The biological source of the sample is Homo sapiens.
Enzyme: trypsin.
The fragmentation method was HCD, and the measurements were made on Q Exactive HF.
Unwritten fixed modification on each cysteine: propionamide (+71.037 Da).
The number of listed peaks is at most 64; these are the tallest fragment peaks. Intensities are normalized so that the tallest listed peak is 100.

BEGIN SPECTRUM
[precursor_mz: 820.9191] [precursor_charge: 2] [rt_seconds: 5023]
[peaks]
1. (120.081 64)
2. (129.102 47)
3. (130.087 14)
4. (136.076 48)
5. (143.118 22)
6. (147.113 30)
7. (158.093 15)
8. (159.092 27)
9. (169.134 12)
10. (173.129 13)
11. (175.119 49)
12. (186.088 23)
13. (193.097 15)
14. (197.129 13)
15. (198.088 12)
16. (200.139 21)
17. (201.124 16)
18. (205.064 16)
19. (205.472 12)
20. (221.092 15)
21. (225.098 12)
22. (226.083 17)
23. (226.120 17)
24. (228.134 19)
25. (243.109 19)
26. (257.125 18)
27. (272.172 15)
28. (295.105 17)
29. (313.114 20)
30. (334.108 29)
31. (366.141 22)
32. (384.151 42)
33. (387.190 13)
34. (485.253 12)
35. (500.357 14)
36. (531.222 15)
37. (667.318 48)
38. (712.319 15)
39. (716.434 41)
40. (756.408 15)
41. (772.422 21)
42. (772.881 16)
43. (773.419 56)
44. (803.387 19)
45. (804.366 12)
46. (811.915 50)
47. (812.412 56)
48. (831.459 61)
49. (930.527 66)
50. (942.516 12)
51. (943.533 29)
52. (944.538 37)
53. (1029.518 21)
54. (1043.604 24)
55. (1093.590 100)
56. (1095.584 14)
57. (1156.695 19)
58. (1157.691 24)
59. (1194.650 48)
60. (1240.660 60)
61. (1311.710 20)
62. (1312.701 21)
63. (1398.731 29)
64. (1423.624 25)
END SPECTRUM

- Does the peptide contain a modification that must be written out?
  No, none.

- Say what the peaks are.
  120.081 [imm. F], 136.076 [imm. Y], 158.093 [y1-NH3], 175.119 [y1], 225.098 [b2-H2O], 226.083 [b2-NH3], 243.109 [b2], 313.114 [b3-NH3], 384.151 [b4-NH3], 500.357 [y4], 531.222 [b5-NH3], 716.434 [y6], 811.915 [precursor-H2O^2], 812.412 [precursor-NH3^2], 831.459 [y7], 930.527 [y8], 1093.590 [y9], 1240.660 [y10], 1398.731 [y12]

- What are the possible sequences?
  QNSAFYVDSELLVR
Probability correct: 0.99
Other candidates: none

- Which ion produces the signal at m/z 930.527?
  m/z 930.527 is identified as y8, representing the last 8 residues (VDSELLVR), charge 1+.

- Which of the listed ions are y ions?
  y1, y4, y6, y7, y8, y9, y10 and y12.

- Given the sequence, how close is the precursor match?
  The m/z should be 820.9176 in theory, so the error is +1.9 ppm.

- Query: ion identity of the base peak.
  At m/z 1093.590: y9, corresponding to the last 9 residues (YVDSELLVR), charge 1+.